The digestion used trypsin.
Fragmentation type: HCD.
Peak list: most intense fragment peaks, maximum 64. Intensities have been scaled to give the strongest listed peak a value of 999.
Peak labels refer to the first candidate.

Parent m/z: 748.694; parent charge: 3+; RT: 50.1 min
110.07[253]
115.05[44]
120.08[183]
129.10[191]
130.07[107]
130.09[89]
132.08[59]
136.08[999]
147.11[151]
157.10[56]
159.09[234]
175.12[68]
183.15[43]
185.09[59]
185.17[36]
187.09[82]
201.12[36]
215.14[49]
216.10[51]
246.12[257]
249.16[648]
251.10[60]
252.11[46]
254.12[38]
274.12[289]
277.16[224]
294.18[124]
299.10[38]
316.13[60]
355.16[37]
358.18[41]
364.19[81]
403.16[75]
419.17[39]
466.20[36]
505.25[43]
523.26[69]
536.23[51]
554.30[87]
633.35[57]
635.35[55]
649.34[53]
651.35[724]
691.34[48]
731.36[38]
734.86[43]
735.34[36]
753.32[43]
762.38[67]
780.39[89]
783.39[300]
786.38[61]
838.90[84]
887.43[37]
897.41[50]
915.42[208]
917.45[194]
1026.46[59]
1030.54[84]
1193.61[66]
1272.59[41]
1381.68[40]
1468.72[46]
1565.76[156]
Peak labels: 136.08 imm. Y | 651.35 y5 | 249.16 a2 | 783.39 y13++ | 274.12 internal SW | 246.12 internal SW-CO | 110.07 imm. H | 159.09 imm. W | 277.16 b2 | 917.45 y7 | 129.10 y1-H2O | 120.08 imm. F | 1565.76 y13 | 147.11 y1 | 294.18 y2 | 780.39 y6 | 130.09 y1-NH3 | 554.30 y4 | 1030.54 y8 | 838.90 y14-H2O++ | 364.19 b3 | 403.16 internal SWE | 762.38 y6-H2O | 1193.61 y9 | 251.10 internal YS | 316.13 internal WE | 185.09 internal PS | 157.10 internal PS-CO | 691.34 y11++ | 1468.72 y12 | 734.86 y12++ | 505.25 internal PPYF | 358.18 internal PPY | 1381.68 y11
Top candidate: LYSWEPSSTYIHEPPYFK [0.99]
Mods: none
Chemical formula: C109H146N22O30
Calculated monoisotopic mass: 2243.0575 Da
Matched intensity: 79%
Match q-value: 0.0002
Order not fixed by the main ion series: L1-Y2, W4-E5, S8-T9, P15-Y16